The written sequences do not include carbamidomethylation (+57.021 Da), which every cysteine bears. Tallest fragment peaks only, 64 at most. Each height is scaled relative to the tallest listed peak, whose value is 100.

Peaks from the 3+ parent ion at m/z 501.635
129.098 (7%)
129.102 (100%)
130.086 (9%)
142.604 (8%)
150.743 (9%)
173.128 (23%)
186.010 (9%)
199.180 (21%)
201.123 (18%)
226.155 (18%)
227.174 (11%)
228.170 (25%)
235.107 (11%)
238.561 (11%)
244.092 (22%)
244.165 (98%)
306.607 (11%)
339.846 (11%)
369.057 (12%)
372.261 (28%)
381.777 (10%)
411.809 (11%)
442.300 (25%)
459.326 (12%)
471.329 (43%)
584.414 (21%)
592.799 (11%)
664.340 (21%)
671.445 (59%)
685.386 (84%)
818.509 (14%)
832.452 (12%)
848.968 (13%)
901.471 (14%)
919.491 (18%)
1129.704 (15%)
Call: KSLIQDFSIVKPK - 0.99
Modifications: none
Monoisotopic mass: 1501.8868 Da
Bonds covered: 7 of 12
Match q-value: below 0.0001
Source protein: 4-hydroxythreonine-4-phosphate dehydrogenase (Fjoh_0649, A5FM92)
Species: Flavobacterium johnsoniae
Precursor neutral mass: 1501.883 Da
Residues whose order the peaks leave open: K1-I4, Q5-D6, P12-K13
Assigned peaks: 244.17: y2; 372.26: y3; 471.33: y4; 584.41: y5; 671.45: y6; 818.51: y7; 442.30: b4; 685.39: b6; 832.45: b7; 919.49: b8; 129.10: y1-H2O; 130.09: y1-NH3; 226.16: y2-H2O; 901.47: b8-H2O; 173.13: int(SL-CO); 199.18: int(LI-CO); 201.12: int(SL); 227.17: int(LI); 228.17: int(VK); 235.11: int(FS); 244.09: int(QD)

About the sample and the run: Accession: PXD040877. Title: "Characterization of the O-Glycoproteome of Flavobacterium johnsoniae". Derived from Flavobacterium johnsoniae UW101. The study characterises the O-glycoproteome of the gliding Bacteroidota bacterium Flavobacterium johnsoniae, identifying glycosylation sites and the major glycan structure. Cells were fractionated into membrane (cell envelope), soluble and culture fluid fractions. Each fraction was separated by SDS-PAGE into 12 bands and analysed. Experimental condition: strain: UW101; extract: SDS-PAGE gel bands, trypsin digest. Digestion: trypsin. The instrument in this experiment was Orbitrap Fusion Lumos.